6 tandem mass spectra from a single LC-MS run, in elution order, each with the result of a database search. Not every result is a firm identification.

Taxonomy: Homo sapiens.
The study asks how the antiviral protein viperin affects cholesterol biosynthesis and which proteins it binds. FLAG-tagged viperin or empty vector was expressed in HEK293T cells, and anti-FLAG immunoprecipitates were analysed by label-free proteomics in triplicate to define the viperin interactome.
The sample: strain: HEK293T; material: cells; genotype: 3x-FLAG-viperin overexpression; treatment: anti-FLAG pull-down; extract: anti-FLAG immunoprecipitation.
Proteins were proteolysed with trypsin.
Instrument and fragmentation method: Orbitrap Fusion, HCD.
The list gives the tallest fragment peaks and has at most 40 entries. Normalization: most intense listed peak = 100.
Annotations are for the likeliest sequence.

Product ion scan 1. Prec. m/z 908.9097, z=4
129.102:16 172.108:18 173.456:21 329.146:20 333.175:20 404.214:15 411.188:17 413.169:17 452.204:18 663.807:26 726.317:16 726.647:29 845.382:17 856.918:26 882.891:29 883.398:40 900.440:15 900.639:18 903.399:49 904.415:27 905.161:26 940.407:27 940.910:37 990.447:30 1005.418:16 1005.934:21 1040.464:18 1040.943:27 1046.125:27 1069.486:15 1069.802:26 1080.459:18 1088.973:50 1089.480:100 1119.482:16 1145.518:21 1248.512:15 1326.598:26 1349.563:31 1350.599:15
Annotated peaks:
mz,ion
333.18,y3 +GEK
404.21,y4 +A
903.40,y9
452.20,y9²⁺
990.45,y10 +S
1119.48,y11 +E
1248.51,y12 +E
1349.56,y13 +T
882.89,y17²⁺
940.41,y18²⁺ +N[+0.9840]
1040.46,y20²⁺ +AE
1088.97,y21²⁺ +P
726.32,y21³⁺
1145.52,y22²⁺ +L
845.38,y24³⁺ +ED
329.15,b3 +QAE
129.10,y1-H2O
1080.46,y21-NH3²⁺
411.19,b4-NH3
1326.60,b12-NH3
663.81,b12-NH3²⁺
1069.49,b20-H2O²⁺
172.11,a2
904.42,precursor-H2O⁴⁺
413.17,int PAEN[+0.9840]
726.65,y21³⁺ isotope
883.40,y17²⁺ isotope
940.91,y18²⁺ isotope
1089.48,y21²⁺ isotope
Rank 1: QAEVANQETKEDLPAEN[+0.9840]GETKTEESPASDEAGEK
Posterior probability: 90%
Elemental formula: C147H234N40O67
Species: Homo sapiens

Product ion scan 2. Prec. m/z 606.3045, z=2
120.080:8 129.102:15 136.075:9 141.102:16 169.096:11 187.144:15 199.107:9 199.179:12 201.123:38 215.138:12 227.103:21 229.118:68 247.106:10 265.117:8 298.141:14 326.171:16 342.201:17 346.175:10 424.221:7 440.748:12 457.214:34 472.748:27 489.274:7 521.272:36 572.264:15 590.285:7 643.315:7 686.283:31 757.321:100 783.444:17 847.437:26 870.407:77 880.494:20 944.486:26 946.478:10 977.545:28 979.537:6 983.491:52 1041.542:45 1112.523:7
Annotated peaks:
mz,ion
457.21,y4
686.28,y6 +ND
757.32,y7 +A
870.41,y8 +I
983.49,y9 +I
1112.52,y10 +E
229.12,b2 +VE
342.20,b3 +I
201.12,a2
Rank 1: VEIIANDQ[-17.0265]GNR
Posterior probability: 25%
Other contenders: VEILANDQ[-17.0265]GNR - 25%; VEIIANDQGN[-17.0265]R - 10%; VEIIAN[-17.0265]DQGNR - 10%

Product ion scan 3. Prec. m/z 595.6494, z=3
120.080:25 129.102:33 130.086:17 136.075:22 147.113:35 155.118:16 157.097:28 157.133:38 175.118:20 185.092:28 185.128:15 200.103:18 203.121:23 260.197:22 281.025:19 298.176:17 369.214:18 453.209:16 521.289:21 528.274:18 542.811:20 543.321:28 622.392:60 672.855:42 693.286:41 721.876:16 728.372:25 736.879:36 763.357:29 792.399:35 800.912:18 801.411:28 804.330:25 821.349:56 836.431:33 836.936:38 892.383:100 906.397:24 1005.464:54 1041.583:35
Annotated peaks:
mz,ion
147.11,y1 +K
260.20,y2 +L
542.81,y10²⁺
672.86,y12²⁺ +ME
736.88,y13²⁺ +Q
800.91,y14²⁺ +Q
836.43,y15²⁺ +A
185.13,b2 +LA
129.10,y1-H2O
130.09,y1-NH3
728.37,y13-NH3²⁺
792.40,y14-NH3²⁺
157.13,a2
801.41,y14²⁺ isotope
836.94,y15²⁺ isotope
Rank 1: LAQQMEN[+0.9840]RPSVQAALK
Posterior probability: 60%
Other contenders: LAQQMENRPSVQ[+0.9840]AALK - 20%
These differ only in where the modification sits.

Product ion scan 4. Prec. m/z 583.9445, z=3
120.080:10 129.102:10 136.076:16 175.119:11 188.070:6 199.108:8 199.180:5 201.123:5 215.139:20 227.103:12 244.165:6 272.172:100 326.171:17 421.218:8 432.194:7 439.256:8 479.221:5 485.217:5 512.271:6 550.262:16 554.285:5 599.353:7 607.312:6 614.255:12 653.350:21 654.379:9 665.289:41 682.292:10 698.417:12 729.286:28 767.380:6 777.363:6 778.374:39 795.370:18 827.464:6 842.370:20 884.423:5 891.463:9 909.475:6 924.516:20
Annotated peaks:
mz,ion
175.12,y1 +R
485.22,y3 +YM[+15.9949]
614.26,y4 +E
729.29,y5 +D
842.37,y6 +L
432.19,b3 +[+57.0215]-MKD
682.29,b5 +SY
795.37,b6 +L
421.22,y3-CH4SO
550.26,y4-CH4SO
665.29,y5-CH4SO
778.37,y6-CH4SO
777.36,b6-H2O
767.38,a6
136.08,imm Y
Rank 1: [+57.0215]-MKDSYLILDEYM[+15.9949]R
Posterior probability: 70%

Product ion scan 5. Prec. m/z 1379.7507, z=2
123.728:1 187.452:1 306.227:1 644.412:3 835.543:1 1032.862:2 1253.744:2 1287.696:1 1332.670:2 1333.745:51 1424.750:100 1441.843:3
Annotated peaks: nothing assigned
Rank 1: no reliable match

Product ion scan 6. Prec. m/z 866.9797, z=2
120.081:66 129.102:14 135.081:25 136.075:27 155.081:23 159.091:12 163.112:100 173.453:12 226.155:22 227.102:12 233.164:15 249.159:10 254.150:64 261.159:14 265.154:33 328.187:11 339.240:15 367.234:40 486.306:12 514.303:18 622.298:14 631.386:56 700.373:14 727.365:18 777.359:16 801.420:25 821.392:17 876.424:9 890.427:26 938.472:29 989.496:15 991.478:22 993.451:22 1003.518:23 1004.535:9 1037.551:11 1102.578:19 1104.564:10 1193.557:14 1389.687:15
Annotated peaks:
mz,ion
265.15,y2 +FV
631.39,y6
890.43,b8
1003.52,b9 +L
1102.58,b10 +V
249.16,a2
254.15,int VPG
367.23,int LVPG
514.30,int PGVLF
120.08,imm F
136.08,imm Y
Rank 1: YIDQGIAELVPGVLFV
Posterior probability: 80%